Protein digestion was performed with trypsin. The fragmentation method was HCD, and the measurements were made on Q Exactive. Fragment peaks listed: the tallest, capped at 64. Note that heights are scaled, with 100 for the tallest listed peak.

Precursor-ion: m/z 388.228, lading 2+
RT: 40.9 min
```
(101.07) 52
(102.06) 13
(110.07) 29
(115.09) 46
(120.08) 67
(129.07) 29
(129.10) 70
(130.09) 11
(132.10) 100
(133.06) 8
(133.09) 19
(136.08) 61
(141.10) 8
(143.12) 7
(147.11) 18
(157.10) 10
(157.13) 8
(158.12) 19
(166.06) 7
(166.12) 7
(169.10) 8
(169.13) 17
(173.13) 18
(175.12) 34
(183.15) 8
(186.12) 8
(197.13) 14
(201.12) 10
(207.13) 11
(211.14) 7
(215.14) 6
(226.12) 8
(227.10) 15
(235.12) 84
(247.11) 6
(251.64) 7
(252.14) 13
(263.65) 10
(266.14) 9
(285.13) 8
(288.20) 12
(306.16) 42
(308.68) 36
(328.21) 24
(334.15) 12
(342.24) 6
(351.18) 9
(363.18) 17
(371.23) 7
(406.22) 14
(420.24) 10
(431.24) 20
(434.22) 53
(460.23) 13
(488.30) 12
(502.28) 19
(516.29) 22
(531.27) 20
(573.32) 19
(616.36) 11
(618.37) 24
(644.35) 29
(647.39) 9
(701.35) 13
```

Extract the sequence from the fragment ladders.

The uncharged mass of the precursor at m/z 388.228 (2+) is 774.441 Da.

y ladder, read from the C-terminal end, beginning with water plus a proton (19.018):
y1 132.10: +113.08 = L/I
y3 342.24: +210.14 = tentatively L/I + P, order unknown
y? 647.39: +305.15 = a gap of unknown composition
The last y ion falls 128.06 short of MH+, which corresponds to tentatively Q, or A + G, order unknown

b series, reading in from the N-terminus, initial value a proton (1.007):
b? 129.07: +128.06 = tentatively Q, or A + G, order unknown
b? 226.12: +97.05 = P
b? 363.18: +137.06 = H
b? 434.22: +71.04 = A
b? 531.27: +97.05 = P
b? 644.35: +113.08 = L/I
(MH+ - H2O) less the final b ion: 113.09 = L/I

Reading, N- to C-terminus: <gap 128.06>PHAPLL (unresolved stretches are given as masses). Leu and Ile weigh the same, so both are written L.

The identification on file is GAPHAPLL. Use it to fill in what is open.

128.06: GA, 128.059 by calculation
Whole peptide: calculated 774.439 Da, measured 774.441.

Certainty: 95%
Identified fragments:
132.10: y1
342.24: y3
647.39: y6
129.07: b2
226.12: b3
363.18: b4
434.22: b5
531.27: b6
266.14: b6²⁺
644.35: b7
101.07: a2
406.22: a5
616.36: a7
306.16: internal APH
516.29: internal PHAPL
110.07: immonium H